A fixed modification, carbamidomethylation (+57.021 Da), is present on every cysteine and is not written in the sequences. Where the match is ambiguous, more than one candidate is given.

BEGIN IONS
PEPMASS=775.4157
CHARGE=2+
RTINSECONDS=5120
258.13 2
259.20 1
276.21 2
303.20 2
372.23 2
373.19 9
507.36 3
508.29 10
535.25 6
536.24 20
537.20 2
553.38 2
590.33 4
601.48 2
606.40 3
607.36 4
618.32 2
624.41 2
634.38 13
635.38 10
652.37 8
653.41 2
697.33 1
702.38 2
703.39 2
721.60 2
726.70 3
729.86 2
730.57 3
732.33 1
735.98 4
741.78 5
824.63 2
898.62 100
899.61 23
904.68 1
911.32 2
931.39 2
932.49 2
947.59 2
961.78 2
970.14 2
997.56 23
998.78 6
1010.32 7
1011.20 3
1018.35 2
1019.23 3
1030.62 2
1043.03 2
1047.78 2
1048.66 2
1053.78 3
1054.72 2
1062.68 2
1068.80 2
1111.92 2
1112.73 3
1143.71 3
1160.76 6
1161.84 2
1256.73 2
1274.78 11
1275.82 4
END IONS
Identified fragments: 601.48 = y5; 730.57 = y6; 898.62 = y8; 997.56 = y9; 1160.76 = y10; 553.38 = b4; 652.37 = b5; 1048.66 = b9; 372.23 = b3-H2O; 373.19 = b3-NH3; 535.25 = b4-H2O; 536.24 = b4-NH3; 634.38 = b5-H2O; 624.41 = a5; 1274.78 = y11 or b11; 537.20 = b4-NH3+i; 653.41 = b5+i; 899.61 = y8+i; 1161.84 = y10+i
Best candidate: QFNYVPAEVLIEK
ID confidence: 0.99
Elemental formula: C73H112N16O21
Error: -1.3 ppm
Protein: Thioredoxin domain-containing protein (mhp009, Q602E1)
Neutral mass: 1548.817 Da
Residues whose order the peaks leave open: Q1-N3, P6-A7, L10-K13

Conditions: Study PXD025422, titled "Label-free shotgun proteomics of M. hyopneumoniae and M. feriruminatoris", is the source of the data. Species in the dataset: Mesomycoplasma hyopneumoniae 232 and Mycoplasma feriruminatoris. Whole-proteome label-free shotgun comparison of a slow-growing mycoplasma (M. hyopneumoniae) and a fast-growing one (M. feriruminatoris) to study proteome features linked to growth rate. Cells of each species were grown in their own medium, lysed with urea or SDS buffer, with two biological replicates per condition and species. Cleaved with trypsin. Note that the data were acquired on LTQ Orbitrap Velos with CID fragmentation. MS2 resolution: low (0.5 m/z tolerance).